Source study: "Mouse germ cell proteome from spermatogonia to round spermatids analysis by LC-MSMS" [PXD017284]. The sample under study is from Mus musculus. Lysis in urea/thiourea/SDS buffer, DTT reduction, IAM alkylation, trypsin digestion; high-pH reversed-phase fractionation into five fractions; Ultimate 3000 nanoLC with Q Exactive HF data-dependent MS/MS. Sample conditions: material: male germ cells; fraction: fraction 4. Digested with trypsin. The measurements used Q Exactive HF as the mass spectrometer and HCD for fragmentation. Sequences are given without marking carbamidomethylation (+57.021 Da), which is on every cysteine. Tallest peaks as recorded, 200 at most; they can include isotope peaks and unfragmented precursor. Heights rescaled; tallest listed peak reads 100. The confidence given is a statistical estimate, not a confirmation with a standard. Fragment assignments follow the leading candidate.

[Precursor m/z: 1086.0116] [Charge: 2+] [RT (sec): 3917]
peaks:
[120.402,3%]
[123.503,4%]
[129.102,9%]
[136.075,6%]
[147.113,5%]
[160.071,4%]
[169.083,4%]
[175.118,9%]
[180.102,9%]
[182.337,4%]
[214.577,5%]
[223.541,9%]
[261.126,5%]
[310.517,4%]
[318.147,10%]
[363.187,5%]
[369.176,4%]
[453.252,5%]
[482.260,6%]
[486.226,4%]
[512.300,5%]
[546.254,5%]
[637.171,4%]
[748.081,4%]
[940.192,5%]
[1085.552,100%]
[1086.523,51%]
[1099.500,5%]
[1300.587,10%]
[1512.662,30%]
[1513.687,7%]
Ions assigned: 129.102 -> y1-H2O | 147.113 -> y1 | 261.126 -> b2 | 318.147 -> b3 | 363.187 -> y3 | 482.260 -> b5-CH4SO | 546.254 -> b5 | 1300.587 -> y12 | 1512.662 -> y14
Rank 1: IM[Oxidation]GLDLPDGGHLTHGFMTDK - 90%
Elemental formula: C94H147N25O30S2
Calculated mass: 2170.0187 Da
Mass error: -4.6 ppm
Intensity explained: 24%
Protein: Serine hydroxymethyltransferase, cytosolic (Shmt1, P50431)
Precursor neutral mass: 2170.009 Da
Order not shown by the fragments: I1-M2, L4-D5, P7-D8, G9-M17, T18-D19